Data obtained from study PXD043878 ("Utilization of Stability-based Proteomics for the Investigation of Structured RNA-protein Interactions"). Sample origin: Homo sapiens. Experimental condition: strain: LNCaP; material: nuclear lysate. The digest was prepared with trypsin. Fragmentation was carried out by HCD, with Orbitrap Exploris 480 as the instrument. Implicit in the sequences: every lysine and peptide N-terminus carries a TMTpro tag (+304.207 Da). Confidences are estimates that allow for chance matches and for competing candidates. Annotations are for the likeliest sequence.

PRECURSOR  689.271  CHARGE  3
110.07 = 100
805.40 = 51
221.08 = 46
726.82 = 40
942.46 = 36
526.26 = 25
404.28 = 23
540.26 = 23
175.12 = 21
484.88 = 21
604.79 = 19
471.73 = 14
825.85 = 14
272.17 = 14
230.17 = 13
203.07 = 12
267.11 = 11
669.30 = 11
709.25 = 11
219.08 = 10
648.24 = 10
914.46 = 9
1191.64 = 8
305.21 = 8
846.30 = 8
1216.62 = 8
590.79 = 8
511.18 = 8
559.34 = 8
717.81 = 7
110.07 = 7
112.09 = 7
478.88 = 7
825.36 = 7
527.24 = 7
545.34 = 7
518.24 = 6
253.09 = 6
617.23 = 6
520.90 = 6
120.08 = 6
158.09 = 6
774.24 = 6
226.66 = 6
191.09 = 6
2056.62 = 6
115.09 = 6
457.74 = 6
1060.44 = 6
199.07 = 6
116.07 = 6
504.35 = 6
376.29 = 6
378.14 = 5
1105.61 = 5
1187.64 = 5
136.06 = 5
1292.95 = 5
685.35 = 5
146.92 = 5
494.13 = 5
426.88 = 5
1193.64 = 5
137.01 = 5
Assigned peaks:
H immonium	110.07
internal MS-CO	191.09
y2-H2O	203.07
internal MS	219.08
y2	221.08
internal DH	253.09
internal HE	267.11
whole tag	305.21
a1	376.29
b1	404.28
b6^2+	471.73
internal HEED	511.18
b7^2+	540.26
b8^2+	604.79
b9^2+	669.30
b10-H2O^2+	717.81
b10^2+	726.82
b5	805.40
a6	914.46
b6	942.46
Match: VNGDDHHEEDM[+15.9949]DMSD
Posterior probability: 0.50
Other candidates: VNGDDHHEEDMDM[+15.9949]SD 0.45
Localization is not certain.
Taxon: Homo sapiens